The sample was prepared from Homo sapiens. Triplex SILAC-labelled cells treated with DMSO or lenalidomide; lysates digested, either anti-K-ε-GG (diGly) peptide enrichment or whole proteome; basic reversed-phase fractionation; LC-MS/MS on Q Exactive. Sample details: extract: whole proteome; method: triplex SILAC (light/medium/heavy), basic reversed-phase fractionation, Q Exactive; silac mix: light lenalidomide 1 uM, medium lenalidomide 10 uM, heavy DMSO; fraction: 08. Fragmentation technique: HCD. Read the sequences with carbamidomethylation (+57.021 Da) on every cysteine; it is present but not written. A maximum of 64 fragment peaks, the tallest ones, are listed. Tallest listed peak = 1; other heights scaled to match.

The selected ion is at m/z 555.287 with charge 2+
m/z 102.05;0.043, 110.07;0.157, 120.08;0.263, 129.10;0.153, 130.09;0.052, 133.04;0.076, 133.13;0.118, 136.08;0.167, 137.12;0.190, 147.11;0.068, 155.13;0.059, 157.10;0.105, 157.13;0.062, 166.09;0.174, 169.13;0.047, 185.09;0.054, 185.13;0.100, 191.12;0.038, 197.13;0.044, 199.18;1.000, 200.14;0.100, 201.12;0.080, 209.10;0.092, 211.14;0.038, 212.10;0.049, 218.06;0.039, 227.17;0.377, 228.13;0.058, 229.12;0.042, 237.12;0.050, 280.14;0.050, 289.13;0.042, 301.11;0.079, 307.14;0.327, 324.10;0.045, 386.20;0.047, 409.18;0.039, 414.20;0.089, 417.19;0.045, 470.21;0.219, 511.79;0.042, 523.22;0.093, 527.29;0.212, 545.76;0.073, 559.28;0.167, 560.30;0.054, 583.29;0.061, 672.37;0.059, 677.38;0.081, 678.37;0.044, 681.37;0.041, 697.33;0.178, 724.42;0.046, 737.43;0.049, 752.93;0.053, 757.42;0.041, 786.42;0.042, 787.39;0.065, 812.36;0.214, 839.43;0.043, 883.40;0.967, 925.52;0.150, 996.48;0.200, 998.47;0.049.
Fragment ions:
- y1 +K, 147.11
- y2 +C, 307.14
- y3 +Y, 470.21
- y4 +L, 583.29
- y5 +N, 697.33
- y6 +D, 812.36
- y7 +A, 883.40
- y8 +L, 996.48
- b2 +LL, 227.17
- y1-H2O, 129.10
- y1-NH3, 130.09
- y2-H2O, 289.13
- a2, 199.18
- LA-CO internal, 157.13
- LA internal, 185.13
- NL-CO internal, 200.14
- NL internal, 228.13
- ADN internal, 301.11
- YC internal, 324.10
- LADN internal, 414.20
- imm(C(cam)), 133.04
- imm(Y), 136.08
Best match: LLADNLYCK
Assignment confidence: very high, 99%
PTMs: only the fixed ones; Elemental formula: C49H80N12O15S; Calculated mass: 1108.5587 Da; Bonds covered: 8 of 8